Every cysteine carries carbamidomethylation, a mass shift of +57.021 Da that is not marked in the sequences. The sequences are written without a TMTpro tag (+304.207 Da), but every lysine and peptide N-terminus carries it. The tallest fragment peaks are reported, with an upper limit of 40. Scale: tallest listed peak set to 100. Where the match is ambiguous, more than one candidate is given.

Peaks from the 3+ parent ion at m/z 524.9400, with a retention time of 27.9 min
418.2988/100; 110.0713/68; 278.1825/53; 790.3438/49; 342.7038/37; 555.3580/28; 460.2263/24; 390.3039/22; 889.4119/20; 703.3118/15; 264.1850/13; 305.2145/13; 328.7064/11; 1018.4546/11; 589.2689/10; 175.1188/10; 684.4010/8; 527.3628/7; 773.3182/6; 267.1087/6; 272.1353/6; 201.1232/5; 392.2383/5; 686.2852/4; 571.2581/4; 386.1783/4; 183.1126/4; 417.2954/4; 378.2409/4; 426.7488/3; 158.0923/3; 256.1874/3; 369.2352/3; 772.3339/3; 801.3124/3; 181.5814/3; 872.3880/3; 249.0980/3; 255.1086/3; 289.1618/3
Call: IHEVSNEGNNR
ID confidence: firm
Modified residues: only the fixed ones; Molecular formula: C58[13C]7H106N20[15N]2O23; Theoretical neutral mass: 1571.7977 Da; Explained intensity: 90%; Backbone bonds with an ion: 9 of 10; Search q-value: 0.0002; Protein: Sel1 repeat-containing protein, putative (PF3D7_0204100, Q9TY98); Location: 734-744; Measured neutral mass: 1571.798 Da; Order taken from the database: G8-N9
Peak identities:
ion	m/z
y1	175.1188
y2	289.1618
y4	460.2263
y5	589.2689
y6	703.3118
y7	790.3438
y8	889.4119
y9	1018.4546
b1	418.2988
b2	555.3580
b2²⁺	278.1825
b3	684.4010
b3²⁺	342.7038
b4²⁺	392.2383
y1-NH3	158.0923
y2-NH3	272.1353
y3-NH3	386.1783
y5-H2O	571.2581
y6-NH3	686.2852
y7-H2O	772.3339
y7-NH3	773.3182
y8-NH3	872.3880
b5-H2O²⁺	426.7488
a1	390.3039
a2	527.3628
int HE-H2O	249.0980
int HE	267.1087
H immonium	110.0713
tag ion	305.2145

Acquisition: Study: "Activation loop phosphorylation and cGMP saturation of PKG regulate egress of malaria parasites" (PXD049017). The sample was sourced from Plasmodium falciparum 3D7. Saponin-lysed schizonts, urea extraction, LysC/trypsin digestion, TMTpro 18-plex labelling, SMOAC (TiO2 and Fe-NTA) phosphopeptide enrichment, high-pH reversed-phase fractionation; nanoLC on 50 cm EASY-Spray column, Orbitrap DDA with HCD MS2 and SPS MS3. The sample: strain: 3D7; material: schizonts; treatment: compound 2 for 2 h then washout for 15 min; extract: phosphopeptides (SMOAC TiO2 and Fe-NTA), high pH reversed-phase fraction; tmt mix: PKG-GFP control, pkg T695A and pkg T695E lines (rapamycin treated), 3 biological x 2 technical replicates; fraction: 4. The protease here was trypsin. Data were collected with HCD fragmentation on Orbitrap Eclipse.